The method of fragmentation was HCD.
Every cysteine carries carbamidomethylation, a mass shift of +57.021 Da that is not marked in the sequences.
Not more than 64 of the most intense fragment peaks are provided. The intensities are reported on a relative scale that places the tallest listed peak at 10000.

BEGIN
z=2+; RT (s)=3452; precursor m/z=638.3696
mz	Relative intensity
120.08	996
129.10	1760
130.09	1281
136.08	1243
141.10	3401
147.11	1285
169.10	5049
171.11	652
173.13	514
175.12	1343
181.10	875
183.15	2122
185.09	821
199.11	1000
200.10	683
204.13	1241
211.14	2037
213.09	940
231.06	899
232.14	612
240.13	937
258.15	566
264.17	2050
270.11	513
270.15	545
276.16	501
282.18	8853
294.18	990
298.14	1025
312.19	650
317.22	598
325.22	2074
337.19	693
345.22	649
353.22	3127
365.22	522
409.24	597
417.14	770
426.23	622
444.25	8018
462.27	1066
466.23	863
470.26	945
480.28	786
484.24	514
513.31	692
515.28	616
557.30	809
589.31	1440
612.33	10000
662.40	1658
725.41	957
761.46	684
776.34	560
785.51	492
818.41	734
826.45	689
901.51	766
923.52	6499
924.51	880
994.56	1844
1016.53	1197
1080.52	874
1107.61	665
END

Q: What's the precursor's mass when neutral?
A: The expression (m/z − 1.00728) × 2 evaluates to 1274.725 Da.

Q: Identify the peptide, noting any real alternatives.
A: APLAPTIPAPAEK
Confidence: very high, 99%
Other possibilities: -

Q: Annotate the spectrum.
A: 147.11 (y1); 276.16 (y2); 444.25 (y4); 515.28 (y5); 612.33 (y6); 725.41 (y7); 923.52 (y9); 462.27 (y9^2); 994.56 (y10); 169.10 (b2); 282.18 (b3); 353.22 (b4); 761.46 (b8); 129.10 (y1-H2O); 130.09 (y1-NH3); 258.15 (y2-H2O); 426.23 (y4-H2O); 264.17 (b3-H2O); 141.10 (a2); 325.22 (a4); 171.11 (int PT-CO); 181.10 (int PT-H2O); 183.15 (int PL-CO); 199.11 (int PT); 211.14 (int PL); 240.13 (int APA); 270.15 (int APT); 294.18 (int PTI-H2O); 298.14 (int PAE); 312.19 (int PTI); 337.19 (int PAPA); 409.24 (int PTIP); 466.23 (int PAPAE); 480.28 (int PLAPT)

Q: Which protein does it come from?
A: Histone H1.3 (H1-3, P16402), residues 5 to 17.

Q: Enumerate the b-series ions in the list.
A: b2, b3, b4 and b8.

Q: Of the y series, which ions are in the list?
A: y1, y2, y4, y5, y6, y7, y9 and y10.

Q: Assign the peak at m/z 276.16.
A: At m/z 276.16 the ion is y2, which denotes the last 2 residues (EK), charge 1+.